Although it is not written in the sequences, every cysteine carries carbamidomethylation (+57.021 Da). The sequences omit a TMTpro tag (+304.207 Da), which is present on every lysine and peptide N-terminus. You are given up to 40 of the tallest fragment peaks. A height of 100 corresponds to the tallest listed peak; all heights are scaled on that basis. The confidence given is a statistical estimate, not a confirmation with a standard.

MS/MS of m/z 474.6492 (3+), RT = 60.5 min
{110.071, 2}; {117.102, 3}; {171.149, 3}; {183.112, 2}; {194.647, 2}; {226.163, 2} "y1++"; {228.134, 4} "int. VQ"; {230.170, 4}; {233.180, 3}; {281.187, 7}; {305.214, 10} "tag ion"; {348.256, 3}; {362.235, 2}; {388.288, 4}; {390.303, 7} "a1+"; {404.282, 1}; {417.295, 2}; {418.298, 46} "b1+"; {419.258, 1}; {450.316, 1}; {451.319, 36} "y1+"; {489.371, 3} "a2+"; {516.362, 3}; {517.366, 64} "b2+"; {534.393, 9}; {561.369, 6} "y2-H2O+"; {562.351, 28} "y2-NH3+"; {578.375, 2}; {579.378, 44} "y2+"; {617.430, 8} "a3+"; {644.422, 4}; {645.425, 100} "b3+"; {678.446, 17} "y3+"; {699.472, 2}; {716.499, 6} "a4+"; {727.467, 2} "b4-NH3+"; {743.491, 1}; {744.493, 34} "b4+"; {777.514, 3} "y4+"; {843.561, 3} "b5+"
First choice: LVQVVQK
Posterior probability: 0.99
Calculated monoisotopic mass: 1420.9263 Da | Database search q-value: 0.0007 | Order taken from the database: none

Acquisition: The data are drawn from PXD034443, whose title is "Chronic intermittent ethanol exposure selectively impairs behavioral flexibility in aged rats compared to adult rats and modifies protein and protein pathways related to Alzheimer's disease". Organism(s): Rattus norvegicus. Recorded for this sample: material: hippocampus; time: aged (70 weeks old at start); tmt mix: ethanol gavage and water gavage rats; fraction: 19. The digest was prepared with trypsin. Mass spectrometer used: Q Exactive HF.